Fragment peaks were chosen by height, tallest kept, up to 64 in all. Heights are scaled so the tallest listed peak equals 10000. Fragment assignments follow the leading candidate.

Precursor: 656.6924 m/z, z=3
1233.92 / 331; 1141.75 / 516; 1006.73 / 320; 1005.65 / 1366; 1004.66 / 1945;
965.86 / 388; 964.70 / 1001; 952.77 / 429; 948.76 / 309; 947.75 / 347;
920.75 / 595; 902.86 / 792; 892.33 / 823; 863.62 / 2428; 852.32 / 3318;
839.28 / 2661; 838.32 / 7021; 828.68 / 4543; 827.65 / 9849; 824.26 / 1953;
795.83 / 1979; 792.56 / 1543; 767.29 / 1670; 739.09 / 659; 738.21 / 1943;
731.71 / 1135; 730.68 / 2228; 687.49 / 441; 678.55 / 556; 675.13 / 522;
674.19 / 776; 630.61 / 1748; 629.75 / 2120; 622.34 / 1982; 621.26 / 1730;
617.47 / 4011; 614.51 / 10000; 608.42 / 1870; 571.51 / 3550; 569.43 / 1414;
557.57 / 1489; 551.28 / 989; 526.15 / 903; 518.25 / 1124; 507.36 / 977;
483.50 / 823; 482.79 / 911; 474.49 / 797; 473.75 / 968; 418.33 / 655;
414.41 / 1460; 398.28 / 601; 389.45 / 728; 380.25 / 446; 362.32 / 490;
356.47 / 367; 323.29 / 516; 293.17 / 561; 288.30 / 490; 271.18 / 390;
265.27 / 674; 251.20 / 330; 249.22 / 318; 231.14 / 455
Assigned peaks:
- y2 +LR, 288.30
- y3 +T, 389.45
- y5 +VE, 617.47
- y6 +I, 730.68
- y7 +P, 827.65
- y7^2, 414.41
- y8 +H, 964.70
- y8^2, 482.79
- y10 +PD[+57.0215], 1233.92
- y13^2 +EIN, 795.83
- y14^2 +L, 852.32
- y15^2 +H, 920.75
- b8, 1004.66
- b9 +H, 1141.75
- b9^2, 571.51
- b2-NH3, 249.22
- b3-NH3, 362.32
- y6+i, 731.71
- y7+i, 828.68
- y8+i, 965.86
- b8+i, 1005.65
First choice: KHLEINPD[+57.0215]HPIVETLR
ID confidence: 0.30
Close rivals: KHLE[+57.0215]INPDHPIVETLR (0.20); KH[+57.0215]LEINPDHPIVETLR (0.10)
Observed mass: 1967.055 Da

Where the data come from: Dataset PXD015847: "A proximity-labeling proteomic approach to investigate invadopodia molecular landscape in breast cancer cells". The sample material stems from Homo sapiens. Sample details: strain: MDA-MB-231; material: cells; extract: avidin pulldown of biotinylated proteins. Proteolytic enzyme: trypsin. Which instrument? LTQ Orbitrap Velos. The fragment scans are low resolution (about ±0.5 m/z).